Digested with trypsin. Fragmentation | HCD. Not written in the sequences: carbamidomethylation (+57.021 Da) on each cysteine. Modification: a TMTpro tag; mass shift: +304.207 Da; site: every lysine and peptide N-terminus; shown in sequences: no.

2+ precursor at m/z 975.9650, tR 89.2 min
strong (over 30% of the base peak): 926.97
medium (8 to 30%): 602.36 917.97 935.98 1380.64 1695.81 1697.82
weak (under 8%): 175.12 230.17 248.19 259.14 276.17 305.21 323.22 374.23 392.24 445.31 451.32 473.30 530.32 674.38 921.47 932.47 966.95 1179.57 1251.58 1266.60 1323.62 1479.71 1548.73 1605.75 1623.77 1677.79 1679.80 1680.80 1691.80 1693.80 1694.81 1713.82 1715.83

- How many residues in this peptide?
  A total of 17 residues.

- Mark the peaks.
  175.12 y(1) +R, 276.17 y(2) +T, 602.36 y(5) +NLV, 921.47 y(8) +FGD, 1179.57 y(12), 1266.60 y(13) +S, 1323.62 y(14) +G, 1380.64 y(15) +G, 1479.71 y(16) +V, 259.14 y(2)-NH3, 473.30 b(2)-H3PO4, 530.32 b(3)-H3PO4, 674.38 b(5)-H3PO4, 932.47 b(9)-H3PO4, 1251.58 b(12)-H3PO4, 926.97 prec-H3PO4(2+), 966.95 prec-H2O(2+), 305.21 intact tag

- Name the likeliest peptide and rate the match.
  {"S(ph)VGGSGGGSFGDNLVTR": "very strong, 99%"}

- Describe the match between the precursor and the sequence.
  Computed m/z 975.9657, giving -0.7 ppm error.